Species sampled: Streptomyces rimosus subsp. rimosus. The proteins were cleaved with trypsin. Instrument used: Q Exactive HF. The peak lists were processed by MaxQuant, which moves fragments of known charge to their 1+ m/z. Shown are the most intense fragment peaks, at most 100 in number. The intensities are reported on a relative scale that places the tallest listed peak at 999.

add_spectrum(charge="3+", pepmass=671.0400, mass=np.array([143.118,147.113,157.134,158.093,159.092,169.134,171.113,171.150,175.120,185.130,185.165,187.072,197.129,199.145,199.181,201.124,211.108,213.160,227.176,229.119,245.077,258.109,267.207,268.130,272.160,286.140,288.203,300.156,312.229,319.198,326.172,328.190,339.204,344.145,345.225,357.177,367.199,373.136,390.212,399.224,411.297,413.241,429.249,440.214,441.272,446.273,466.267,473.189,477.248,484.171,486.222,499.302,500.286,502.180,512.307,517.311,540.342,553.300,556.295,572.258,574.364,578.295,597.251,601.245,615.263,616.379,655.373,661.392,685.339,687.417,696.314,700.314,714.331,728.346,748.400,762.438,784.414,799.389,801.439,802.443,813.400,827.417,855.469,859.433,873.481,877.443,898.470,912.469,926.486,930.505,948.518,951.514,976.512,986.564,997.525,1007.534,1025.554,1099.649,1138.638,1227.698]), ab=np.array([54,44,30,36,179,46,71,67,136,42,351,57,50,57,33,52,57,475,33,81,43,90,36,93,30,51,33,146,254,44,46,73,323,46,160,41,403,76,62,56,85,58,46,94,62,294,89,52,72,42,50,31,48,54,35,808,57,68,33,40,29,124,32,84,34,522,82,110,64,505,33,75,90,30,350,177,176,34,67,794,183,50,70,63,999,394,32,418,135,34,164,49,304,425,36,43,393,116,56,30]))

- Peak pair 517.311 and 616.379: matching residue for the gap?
  Spacing 99.068 -> valine (V), residue mass 99.068.

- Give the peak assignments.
  * 175.120 = y1
* 288.203 = y2
* 345.225 = y3
* 446.273 = y4
* 517.311 = y5
* 616.379 = y6
* 687.417 = y7
* 802.443 = y8
* 873.481 = y9
* 986.564 = y10
* 1099.649 = y11
* 1227.698 = y12
* 213.160 = b2
* 312.229 = b3
* 411.297 = b4
* 540.342 = b5
* 655.373 = b6
* 784.414 = b7
* 912.469 = b8
* 1025.554 = b9
* 1138.638 = b10
* 158.093 = y1-NH3
* 429.249 = y4-NH3
* 499.302 = y5-H2O
* 500.286 = y5-NH3
* 855.469 = y9-H2O
* 1007.534 = b9-H2O
* 185.165 = a2
* 143.118 = internal AV-CO
* 157.134 = internal LA-CO
* 171.113 = internal AV
* 171.150 = internal VV-CO
* 185.130 = internal LA
* 187.072 = internal AD
* 199.145 = internal VV
* 199.181 = internal LL-CO
* 201.124 = internal VE-CO
* 211.108 = internal VE-H2O
* 227.176 = internal LL
* 229.119 = internal VE
* 245.077 = internal ED
* 258.109 = internal EQ
* 272.160 = internal VAT
* 286.140 = internal DAV
* 300.156 = internal LAD
* 328.190 = internal VVE
* 344.145 = internal VED
* 357.177 = internal ADAV
* 373.136 = internal DEQ
* 413.241 = internal LLAD
* 441.272 = internal LVVE
* 473.189 = internal VEDE
* 486.222 = internal DEQL
* 502.180 = internal EDEQ

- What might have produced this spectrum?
  1) VLVVEDEQLLADAVATGLR - firm, 99%

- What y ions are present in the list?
  y1, y2, y3, y4, y5, y6, y7, y8, y9, y10, y11 and y12.

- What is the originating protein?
  Transcriptional regulatory protein TcrA (tcrA1, A0ABY3YWN1), residues 3 to 21.

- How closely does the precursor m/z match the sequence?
  The error is -0.8 ppm relative to the theoretical m/z of 671.0405.

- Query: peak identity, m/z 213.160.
  The ion b2 gives the peak at m/z 213.160; it corresponds to the first 2 residues (VL), charge 1+.